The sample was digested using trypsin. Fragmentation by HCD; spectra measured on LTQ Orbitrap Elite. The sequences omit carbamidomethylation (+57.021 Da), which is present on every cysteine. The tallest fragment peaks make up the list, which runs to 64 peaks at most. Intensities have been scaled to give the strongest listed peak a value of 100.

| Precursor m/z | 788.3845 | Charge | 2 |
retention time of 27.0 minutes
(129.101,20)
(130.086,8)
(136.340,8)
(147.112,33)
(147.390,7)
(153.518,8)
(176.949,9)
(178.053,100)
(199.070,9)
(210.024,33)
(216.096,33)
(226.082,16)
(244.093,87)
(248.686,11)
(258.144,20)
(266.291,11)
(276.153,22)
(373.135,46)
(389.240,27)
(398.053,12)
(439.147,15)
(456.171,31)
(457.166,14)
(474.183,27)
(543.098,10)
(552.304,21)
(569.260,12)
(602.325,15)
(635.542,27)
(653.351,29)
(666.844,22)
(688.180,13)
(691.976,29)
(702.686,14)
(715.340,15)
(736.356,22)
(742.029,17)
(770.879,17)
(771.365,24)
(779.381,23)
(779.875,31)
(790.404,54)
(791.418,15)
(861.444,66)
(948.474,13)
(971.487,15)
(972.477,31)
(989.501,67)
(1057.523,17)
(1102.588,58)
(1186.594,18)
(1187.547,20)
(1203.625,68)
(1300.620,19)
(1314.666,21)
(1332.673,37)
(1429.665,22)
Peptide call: NEETLQAHTYLEK 99%
Modified residues: none | Elemental formula: C68H106N18O25 | Calculated monoisotopic mass: 1574.7577 Da | Precursor error: -2.0 ppm | Bonds covered: 11 of 12 | Precursor neutral mass: 1574.754 Da | Stretches of unproven order: N1-E2
Fragment annotation: y1-H2O 129.101, y1-NH3 130.086, y1 147.112, a2 216.096, b2-H2O 226.082, b2 244.093, y2-H2O 258.144, y2 276.153, b3 373.135, y3 389.240, b4-H2O 456.171, b4 474.183, y4 552.304, b5-H2O 569.260, y10(2+) 602.325, y5 653.351, y11(2+) 666.844, b6 715.340, p-H2O(2+) 779.381, p-NH3(2+) 779.875, y6 790.404, y7 861.444, y8-H2O 971.487, y8-NH3 972.477, y8 989.501, y9 1102.588, y10-NH3 1186.594, b10 1187.547, y10 1203.625, b11 1300.620, y11-H2O 1314.666, y11 1332.673, b12 1429.665